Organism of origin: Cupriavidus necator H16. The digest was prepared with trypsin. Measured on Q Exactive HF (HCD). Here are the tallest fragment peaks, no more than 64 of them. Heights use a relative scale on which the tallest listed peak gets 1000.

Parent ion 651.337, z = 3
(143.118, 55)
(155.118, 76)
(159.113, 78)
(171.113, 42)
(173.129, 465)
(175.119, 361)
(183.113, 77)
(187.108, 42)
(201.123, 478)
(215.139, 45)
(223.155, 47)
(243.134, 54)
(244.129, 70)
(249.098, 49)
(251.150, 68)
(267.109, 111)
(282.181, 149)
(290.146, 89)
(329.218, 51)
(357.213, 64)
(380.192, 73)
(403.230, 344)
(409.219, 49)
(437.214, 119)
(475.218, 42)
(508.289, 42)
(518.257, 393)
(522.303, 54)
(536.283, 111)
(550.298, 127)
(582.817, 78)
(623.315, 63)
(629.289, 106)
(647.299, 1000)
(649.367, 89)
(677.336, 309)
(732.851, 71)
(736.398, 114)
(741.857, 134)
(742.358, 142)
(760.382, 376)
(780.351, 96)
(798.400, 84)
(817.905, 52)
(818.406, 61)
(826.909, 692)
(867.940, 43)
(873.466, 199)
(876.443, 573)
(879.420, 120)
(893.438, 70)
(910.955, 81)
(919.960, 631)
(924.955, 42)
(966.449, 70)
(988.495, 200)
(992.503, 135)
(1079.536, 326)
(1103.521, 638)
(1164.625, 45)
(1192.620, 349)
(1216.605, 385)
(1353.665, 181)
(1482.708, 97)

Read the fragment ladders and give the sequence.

The precursor appears at m/z 651.337 with charge 3+; its neutral mass is 1950.989 Da.

y ions, from the C-terminus, starting at water plus a proton (19.018):
y1 175.119: +156.101 = R
y2 290.146: +115.027 = D
y3 403.230: +113.084 = L/I
y4 518.257: +115.027 = D
y5 647.299: +129.042 = E
y6 760.382: +113.083 = L/I
y7 873.466: +113.084 = L/I
y8 988.495: +115.029 = D
y9 1103.521: +115.026 = D
y10 1216.605: +113.084 = L/I
y11 1353.665: +137.060 = H
y12 1482.708: +129.043 = E
Subtracting the last y ion from MH+: 469.29 = a gap of unknown composition

b fragments, read from the N-terminus, starting with one proton (1.007):
b2 201.123: +200.116 = a mass that would fit L/I + S, or T + V
b 357.213: +156.090 = a mass that would fit R, or G + V
b 736.398: +379.185 = a gap of unknown composition
b 1079.536: +343.138 = a gap of unknown composition
b 1192.620: +113.084 = L/I

The complement of y 1482.708 lies 113.08 from b 357.213: L/I

Combined: <200.116><156.090>LEHLDDLLEDLDR. These steps give only the mass of each gap. Each L may be isoleucine.

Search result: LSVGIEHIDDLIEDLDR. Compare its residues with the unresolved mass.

LS weighs 200.116, for the gap of 200.116.
VG weighs 156.090, for the gap of 156.090.
Its calculated mass is 1950.990 Da, and the precursor gives 1950.989.

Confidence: high, 99%
Fragment matches:
175.119  y(1)+ +R
290.146  y(2)+ +D
403.230  y(3)+ +L
518.257  y(4)+ +D
647.299  y(5)+ +E
760.382  y(6)+ +I
873.466  y(7)+ +L
988.495  y(8)+ +D
1103.521  y(9)+ +D
1216.605  y(10)+ +I
1353.665  y(11)+ +H
677.336  y(11)++
1482.708  y(12)+ +E
741.857  y(12)++
798.400  y(13)++ +I
826.909  y(14)++ +G
876.443  y(15)++ +V
919.960  y(16)++ +S
201.123  b(2)+ +LS
357.213  b(4)+ +VG
736.398  b(7)+ +IEH
1079.536  b(10)+ +IDD
1192.620  b(11)+ +L
629.289  y(5)-H2O+
732.851  y(12)-H2O++
817.905  y(14)-H2O++
910.955  y(16)-H2O++
183.113  b(2)-H2O+
282.181  b(3)-H2O+
173.129  a(2)+
329.218  a(4)+
1164.625  a(11)+
143.118  internal-GI-CO
159.113  internal-SV-CO
171.113  internal-GI
187.108  internal-SV
215.139  internal-IE-CO
223.155  internal-HI-CO
243.134  internal-IE
244.129  internal-SVG
249.098  internal-EH-H2O
251.150  internal-HI
267.109  internal-EH
380.192  internal-IEH
437.214  internal-GIEH
742.358  y(12)++ iso1
818.406  y(14)-H2O++ iso1